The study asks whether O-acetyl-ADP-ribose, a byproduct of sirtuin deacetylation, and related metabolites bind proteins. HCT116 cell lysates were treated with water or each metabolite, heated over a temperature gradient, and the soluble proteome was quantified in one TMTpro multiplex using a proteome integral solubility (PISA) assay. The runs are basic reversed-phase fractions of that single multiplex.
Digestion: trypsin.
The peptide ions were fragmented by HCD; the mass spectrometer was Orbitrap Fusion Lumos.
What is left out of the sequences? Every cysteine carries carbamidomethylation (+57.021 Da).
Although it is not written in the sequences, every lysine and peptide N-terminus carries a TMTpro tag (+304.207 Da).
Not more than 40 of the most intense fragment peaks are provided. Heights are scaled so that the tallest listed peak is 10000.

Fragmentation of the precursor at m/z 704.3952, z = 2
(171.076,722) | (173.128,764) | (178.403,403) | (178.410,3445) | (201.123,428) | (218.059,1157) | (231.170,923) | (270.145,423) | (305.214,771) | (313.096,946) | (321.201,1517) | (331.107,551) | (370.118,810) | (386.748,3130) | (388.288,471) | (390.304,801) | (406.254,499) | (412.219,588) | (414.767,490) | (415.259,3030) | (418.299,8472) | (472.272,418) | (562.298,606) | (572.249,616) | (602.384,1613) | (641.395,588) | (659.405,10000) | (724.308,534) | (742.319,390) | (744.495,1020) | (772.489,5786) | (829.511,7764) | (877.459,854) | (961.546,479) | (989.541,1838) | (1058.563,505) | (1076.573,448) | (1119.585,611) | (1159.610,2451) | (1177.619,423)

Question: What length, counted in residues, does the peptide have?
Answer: Residues: 11.

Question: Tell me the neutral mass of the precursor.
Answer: Neutral mass = 2 × (m/z − 1.00728) = 1406.776 Da.

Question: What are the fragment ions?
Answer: 231.17 [y2] | 418.30 [b1] | 602.38 [b3] | 659.41 [b4] | 772.49 [b5] | 829.51 [b6] | 989.54 [b7] | 1076.57 [b8] | 1177.62 [b9] | 641.40 [b4-H2O] | 1058.56 [b8-H2O] | 1159.61 [b9-H2O] | 390.30 [a1] | 744.50 [a5] | 961.55 [a7] | 173.13 [internal TV-CO] | 201.12 [internal TV] | 218.06 [internal GC] | 412.22 [internal PSGLG] | 572.25 [internal PSGLGC] | 305.21 [intact tag]

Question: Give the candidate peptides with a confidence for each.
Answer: LPSGLGCSTVL
Match probability: 99%